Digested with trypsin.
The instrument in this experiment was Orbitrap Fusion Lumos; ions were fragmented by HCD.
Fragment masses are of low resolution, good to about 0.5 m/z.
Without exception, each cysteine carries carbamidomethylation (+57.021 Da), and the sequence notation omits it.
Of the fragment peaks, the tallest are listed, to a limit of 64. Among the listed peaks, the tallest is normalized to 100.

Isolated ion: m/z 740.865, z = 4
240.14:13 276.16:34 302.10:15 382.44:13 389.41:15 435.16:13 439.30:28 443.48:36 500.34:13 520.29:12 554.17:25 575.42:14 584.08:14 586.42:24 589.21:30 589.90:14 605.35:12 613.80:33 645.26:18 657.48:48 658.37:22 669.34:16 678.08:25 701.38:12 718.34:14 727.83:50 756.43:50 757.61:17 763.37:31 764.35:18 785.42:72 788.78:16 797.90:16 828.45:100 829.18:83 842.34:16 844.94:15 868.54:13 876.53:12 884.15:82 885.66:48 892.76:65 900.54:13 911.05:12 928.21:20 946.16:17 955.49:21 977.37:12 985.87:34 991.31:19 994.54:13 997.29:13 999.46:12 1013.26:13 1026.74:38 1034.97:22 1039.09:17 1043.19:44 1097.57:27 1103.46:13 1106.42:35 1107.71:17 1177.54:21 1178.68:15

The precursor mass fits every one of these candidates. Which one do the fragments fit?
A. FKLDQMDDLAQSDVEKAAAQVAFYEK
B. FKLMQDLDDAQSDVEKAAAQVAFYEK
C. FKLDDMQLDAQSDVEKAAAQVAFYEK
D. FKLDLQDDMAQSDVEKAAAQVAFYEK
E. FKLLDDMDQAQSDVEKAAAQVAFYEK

(B)
Tally of matched b and y ions: 27 for A, 32 for B, 27 for C, 26 for D and 25 for E.

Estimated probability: 0.99
Peak annotations:
y2+ or b2+ 276.16
b6++ 382.44
b3+ 389.41
y3+ 439.30
b4+ 520.29
y4+ 586.42
y5+ or y18+++ 657.48
y12++ 678.08
y13++ 727.83
y6+ 756.43
y6+ M+1 757.61
b6+ 763.37
b6+ M+1 764.35
y15++ 828.45
b15++ 868.54
b7+ 876.53
y16++ 892.76
y17++ 928.21
y8+ 955.49
y18++ 985.87
b8+ 991.31
b18-H2O++ 994.54
y9+ 1026.74
b19++ 1039.09
y19++ 1043.19
y10+ 1097.57
b20++ 1103.46
b9+ 1106.42
b10+ 1177.54
b10+ M+1 1178.68